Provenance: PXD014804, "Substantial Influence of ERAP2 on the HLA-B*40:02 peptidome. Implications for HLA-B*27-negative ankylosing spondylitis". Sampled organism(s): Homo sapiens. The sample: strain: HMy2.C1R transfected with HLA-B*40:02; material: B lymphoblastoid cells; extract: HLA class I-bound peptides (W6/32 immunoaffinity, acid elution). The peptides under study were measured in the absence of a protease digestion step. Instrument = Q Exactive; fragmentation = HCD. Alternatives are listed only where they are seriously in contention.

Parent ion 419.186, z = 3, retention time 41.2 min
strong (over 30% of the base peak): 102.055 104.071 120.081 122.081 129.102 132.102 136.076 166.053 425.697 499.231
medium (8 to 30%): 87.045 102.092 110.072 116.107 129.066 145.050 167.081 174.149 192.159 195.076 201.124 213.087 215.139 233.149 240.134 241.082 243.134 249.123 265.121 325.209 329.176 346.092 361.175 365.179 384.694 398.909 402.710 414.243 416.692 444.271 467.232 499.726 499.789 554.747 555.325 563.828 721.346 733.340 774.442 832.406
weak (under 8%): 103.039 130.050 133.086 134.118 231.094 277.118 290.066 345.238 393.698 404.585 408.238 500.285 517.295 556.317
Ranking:
  EEFEYRHVM(+15.99) (0.99)
Mods: oxidation on M9
Formula: C55H78N14O18S
Theoretical neutral mass: 1254.5339 Da
Matched intensity: 41%
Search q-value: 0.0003
Protein: Cyclin-dependent kinases regulatory subunit 1 (CKS1B, P61024)
Location: 15-23
Observed mass: 1254.536 Da
Residues the ladder does not order: Y5-H7
Fragment ions: {"102.055": "a1", "110.072": "imm(H)", "120.081": "imm(F)", "136.076": "imm(Y)", "166.053": "y1", "201.124": "y2-64", "231.094": "a2", "241.082": "b2-18", "265.121": "y2", "329.176": "y5-64^2", "361.175": "y5^2", "393.698": "y6-64^2", "416.692": "y6-18^2", "425.697": "y6^2", "467.232": "y7-64^2", "499.231": "y7^2", "554.747": "y8-18^2", "721.346": "y5"}